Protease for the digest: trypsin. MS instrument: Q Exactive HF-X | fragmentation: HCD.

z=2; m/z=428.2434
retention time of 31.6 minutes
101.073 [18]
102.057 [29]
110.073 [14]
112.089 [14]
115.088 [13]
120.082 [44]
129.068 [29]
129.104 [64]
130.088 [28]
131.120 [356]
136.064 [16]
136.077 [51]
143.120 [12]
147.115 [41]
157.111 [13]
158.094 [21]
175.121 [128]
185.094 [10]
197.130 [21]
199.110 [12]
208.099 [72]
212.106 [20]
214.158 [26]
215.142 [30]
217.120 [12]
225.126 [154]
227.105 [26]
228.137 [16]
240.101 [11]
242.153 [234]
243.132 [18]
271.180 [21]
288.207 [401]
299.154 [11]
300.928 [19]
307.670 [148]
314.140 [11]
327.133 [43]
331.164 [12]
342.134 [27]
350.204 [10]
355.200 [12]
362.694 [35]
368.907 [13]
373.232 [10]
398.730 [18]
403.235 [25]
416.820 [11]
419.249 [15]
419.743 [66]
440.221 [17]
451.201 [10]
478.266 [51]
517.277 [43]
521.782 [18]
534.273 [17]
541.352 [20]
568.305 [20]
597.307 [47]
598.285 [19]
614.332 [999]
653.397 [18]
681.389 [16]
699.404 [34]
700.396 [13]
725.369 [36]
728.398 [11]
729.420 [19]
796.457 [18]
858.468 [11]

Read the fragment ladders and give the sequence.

The neutral mass calculated from the precursor m/z 428.2434 and charge 2+ is 854.472 Da.

y-ion ladder, read starting at the C-terminus, from H2O plus a proton (19.018):
y1 175.121: +156.103 = R
y2 288.207: +113.086 = L/I
y3 403.235: +115.028 = D
y4 517.277: +114.042 = N
y5 614.332: +97.055 = P
Difference between MH+ and the last y ion: 241.15 = a gap that fits L/I + Q (order open)

The steps fix (241.15 Da)PNDLR, where a mass stands for residues that they leave open. L = Leu or Ile.

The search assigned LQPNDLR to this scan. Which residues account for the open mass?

LQ accounts for the 241.15 gap (calc. 241.143).
Peptide mass: 854.461 Da (calculated).

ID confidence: almost certain
Peak identities:
101.073 → immonium Q
112.089 → immonium R-NH3
157.111 → y1-H2O
158.094 → y1-NH3
175.121 → y1
212.106 → int PN
214.158 → a2
225.126 → b2-NH3
242.153 → b2
271.180 → y2-NH3
288.207 → y2
299.154 → y5-NH3^2+
307.670 → y5^2+
327.133 → int PND
362.694 → y6-H2O^2+
403.235 → y3
440.221 → int PNDL
517.277 → y4
597.307 → y5-NH3
614.332 → y5
725.369 → y6-NH3